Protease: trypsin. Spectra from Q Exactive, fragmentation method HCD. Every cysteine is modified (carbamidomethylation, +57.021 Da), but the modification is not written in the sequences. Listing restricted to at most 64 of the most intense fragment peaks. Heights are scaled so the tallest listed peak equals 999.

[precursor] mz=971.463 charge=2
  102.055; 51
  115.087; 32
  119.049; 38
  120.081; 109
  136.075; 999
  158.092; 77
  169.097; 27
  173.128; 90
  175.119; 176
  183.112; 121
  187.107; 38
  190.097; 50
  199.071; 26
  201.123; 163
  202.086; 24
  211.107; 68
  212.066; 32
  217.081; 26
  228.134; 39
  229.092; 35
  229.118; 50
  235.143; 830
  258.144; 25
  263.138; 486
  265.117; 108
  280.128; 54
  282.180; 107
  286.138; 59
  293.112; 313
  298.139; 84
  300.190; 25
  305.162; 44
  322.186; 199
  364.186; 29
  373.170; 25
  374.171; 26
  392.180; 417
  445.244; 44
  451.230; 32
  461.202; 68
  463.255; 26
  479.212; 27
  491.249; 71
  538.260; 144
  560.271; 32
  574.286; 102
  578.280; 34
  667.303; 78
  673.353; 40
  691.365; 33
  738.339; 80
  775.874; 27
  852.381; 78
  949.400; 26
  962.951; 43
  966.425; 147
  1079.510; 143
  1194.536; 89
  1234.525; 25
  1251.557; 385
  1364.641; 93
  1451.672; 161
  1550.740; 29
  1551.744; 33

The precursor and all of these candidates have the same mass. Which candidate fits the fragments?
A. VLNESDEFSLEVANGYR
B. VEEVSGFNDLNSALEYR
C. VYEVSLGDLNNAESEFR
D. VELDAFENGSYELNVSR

C, i.e. VYEVSLGDLNNAESEFR. Per candidate, the matched b and y ions number 1 for A, 2 for B, 20 for C and 2 for D.

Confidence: 99%
Annotation: y1 175.119; y2 322.186; y3 451.230; y4 538.260; y5 667.303; y6 738.339; y7 852.381; y8 966.425; y9 1079.510; y10 1194.536; y11 1251.557; y12 1364.641; y13 1451.672; y14 1550.740; y14(2+) 775.874; b2 263.138; b3 392.180; b4 491.249; b5 578.280; b6 691.365; y1-NH3 158.092; y2-NH3 305.162; y8-NH3 949.400; y11-NH3 1234.525; b3-H2O 374.171; b5-H2O 560.271; b6-H2O 673.353; a2 235.143; a3 364.186; a4 463.255; precursor-NH3(2+) 962.951; int VS-H2O 169.097; int SL-CO 173.128; int SL-H2O 183.112; int VS 187.107; int ES-H2O 199.071; int SL 201.123; int EV-H2O 211.107; int ES 217.081; int LN 228.134; int NN 229.092; int EV 229.118; int SLG 258.144; int YE-CO 265.117; int VSL-H2O 282.180; int LGD 286.138; int YE 293.112; int VSL 300.190; int SLGD 373.170; int YEVS 479.212; imm(E) 102.055; imm(F) 120.081; imm(Y) 136.075; y14 isotope 1551.744